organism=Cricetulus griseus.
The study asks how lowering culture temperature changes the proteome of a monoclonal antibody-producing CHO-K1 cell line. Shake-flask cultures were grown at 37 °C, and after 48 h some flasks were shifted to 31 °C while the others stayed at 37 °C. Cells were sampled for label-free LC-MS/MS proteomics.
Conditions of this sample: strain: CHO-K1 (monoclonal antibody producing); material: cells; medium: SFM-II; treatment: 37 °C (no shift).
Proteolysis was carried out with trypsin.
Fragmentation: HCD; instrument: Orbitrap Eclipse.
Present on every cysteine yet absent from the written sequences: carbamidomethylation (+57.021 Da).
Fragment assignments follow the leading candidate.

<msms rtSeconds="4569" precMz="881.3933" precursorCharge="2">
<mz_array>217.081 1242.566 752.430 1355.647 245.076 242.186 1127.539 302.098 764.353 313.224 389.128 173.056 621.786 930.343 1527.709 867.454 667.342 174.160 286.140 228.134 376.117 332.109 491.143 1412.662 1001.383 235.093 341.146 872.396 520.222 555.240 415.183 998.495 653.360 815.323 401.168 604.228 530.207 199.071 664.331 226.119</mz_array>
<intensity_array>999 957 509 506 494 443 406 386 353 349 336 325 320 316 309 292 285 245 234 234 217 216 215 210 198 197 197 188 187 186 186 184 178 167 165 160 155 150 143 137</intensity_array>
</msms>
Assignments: 235.093 (y2); 520.222 (y5); 242.186 (b2); 313.224 (b3); 653.360 (b6); 752.430 (b7); 867.454 (b8); 998.495 (b9); 1127.539 (b10); 1242.566 (b11); 621.786 (b11++); 1355.647 (b12); 1412.662 (b13); 1527.709 (b14); 764.353 (b14++); 217.081 (y2-H2O); 332.109 (y3-H2O); 389.128 (y4-H2O); 872.396 (precursor-H2O++); 173.056 (int. GD); 226.119 (int. PQ); 245.076 (int. ED); 286.140 (int. DLG); 302.098 (int. GDE); 341.146 (int. PQD); 376.117 (int. DME); 401.168 (int. DLGD); 415.183 (int. EDLG); 491.143 (int. DMED); 555.240 (int. PQDVD)
Peptide: IKAPQDVDMEDLGDES, probability 99%
Theoretical neutral mass: 1760.7775 Da
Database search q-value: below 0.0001
Precursor neutral mass: 1760.772 Da
Order not fixed by the main ion series: I1-K2, P4-D6, E15-S16